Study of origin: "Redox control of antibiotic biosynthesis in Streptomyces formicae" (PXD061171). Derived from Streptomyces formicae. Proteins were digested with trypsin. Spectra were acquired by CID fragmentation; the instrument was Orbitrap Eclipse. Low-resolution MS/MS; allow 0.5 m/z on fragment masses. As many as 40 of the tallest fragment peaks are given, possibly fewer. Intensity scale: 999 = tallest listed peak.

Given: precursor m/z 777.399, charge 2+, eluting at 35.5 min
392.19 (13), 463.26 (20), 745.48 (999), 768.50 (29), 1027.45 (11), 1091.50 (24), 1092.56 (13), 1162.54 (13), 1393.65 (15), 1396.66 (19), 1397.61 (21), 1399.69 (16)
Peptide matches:
  (+304.21)-SAPQM(+15.99)QEISSR [good]
Molecular formula: C57[13C]7H109N17[15N]2O23S
Monoisotopic mass: 1552.7840 Da
Share of listed intensity explained: 9%
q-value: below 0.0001
Species: Streptomyces formicae
Neutral mass: 1552.783 Da
Order not shown by the fragments: P3-E7, I8-R11
Matched peaks:
m/z 392.19: b1+
m/z 463.26: b2+
m/z 768.50: precursor-H2O++
m/z 1091.50: y9+
m/z 1092.56: b7+
m/z 1162.54: y10+